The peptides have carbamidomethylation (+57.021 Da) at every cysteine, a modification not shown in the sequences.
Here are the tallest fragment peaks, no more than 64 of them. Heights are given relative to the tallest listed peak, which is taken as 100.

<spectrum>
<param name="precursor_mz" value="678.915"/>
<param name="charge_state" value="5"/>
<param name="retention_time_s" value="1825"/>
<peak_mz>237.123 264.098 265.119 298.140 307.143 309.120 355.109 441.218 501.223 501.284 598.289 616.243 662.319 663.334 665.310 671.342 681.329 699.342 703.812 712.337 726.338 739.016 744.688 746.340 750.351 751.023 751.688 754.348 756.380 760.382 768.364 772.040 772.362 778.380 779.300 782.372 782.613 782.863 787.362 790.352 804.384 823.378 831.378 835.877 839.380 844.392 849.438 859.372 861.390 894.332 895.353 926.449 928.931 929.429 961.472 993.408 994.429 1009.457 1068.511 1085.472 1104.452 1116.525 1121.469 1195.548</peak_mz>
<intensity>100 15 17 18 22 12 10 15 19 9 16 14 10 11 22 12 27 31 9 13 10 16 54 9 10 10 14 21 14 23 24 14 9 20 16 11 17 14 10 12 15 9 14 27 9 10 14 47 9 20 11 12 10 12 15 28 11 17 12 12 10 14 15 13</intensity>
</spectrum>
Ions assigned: 307.143 [y2 +CK] | 501.223 [y4 +GH] | 616.243 [y5 +D] | 779.300 [y6 +Y] | 894.332 [y7 +D] | 993.408 [y8 +V] | 1121.469 [y9 +Q] | 804.384 [y14²⁺] | 787.362 [y20³⁺] | 265.119 [b2 +TY] | 835.877 [b13²⁺] | 1104.452 [y9-NH3] | 237.123 [a2]
Candidates, best first:
- TYLNHCELHRDACLTGSKIQVDYDGHCK (good)
PTMs: only the fixed ones
Elemental formula: C142H220N44O47S3
Theoretical neutral mass: 3389.5340 Da
Bonds covered: 11 of 27
Protein: Follistatin-related protein 1 (FSTL1, Q12841)
Residues: 72-99
Taxon: Homo sapiens
Precursor neutral mass: 3389.539 Da

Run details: In terms of species, the sample is from Homo sapiens. Experimental condition: strain: primary adipose-derived stem cells; medium: StemPro E8 serum- and albumin-free medium; time: 24 h preconditioning; method: nanoUPLC C18 reversed phase, Q Exactive Plus, positive mode, label-free. Enzymatic digestion was performed using trypsin. Dissociation method: HCD.